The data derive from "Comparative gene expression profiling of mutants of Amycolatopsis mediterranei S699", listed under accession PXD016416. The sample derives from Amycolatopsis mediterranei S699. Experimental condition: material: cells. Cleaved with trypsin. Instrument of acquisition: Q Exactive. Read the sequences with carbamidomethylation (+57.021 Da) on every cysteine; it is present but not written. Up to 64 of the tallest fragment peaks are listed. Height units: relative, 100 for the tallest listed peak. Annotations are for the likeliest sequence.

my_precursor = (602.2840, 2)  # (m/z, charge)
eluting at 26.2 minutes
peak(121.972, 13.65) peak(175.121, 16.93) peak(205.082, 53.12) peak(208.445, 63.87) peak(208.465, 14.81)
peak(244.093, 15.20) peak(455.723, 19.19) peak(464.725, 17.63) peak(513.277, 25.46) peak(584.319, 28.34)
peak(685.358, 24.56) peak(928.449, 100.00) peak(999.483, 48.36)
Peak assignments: 205.082: y2+ +AD | 513.277: b4+ | 584.319: b5+ +A | 685.358: b6+ +T | 928.449: b8+ +QD | 464.725: b8++ | 999.483: b9+ +A | 455.723: b8-H2O++ | 244.093: internal QD
Plausible peptides: {"RVQEATQDAAD": 0.99}
Mods: none | Formula: C47H78N16O21 | Share of listed intensity explained: 75% | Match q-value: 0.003 | Source protein: Chromosome segregation-related protein (RAM_07990, A0A9R0NT11) | Protein's organism: Amycolatopsis mediterranei | Cleavage: one end was not made by the enzyme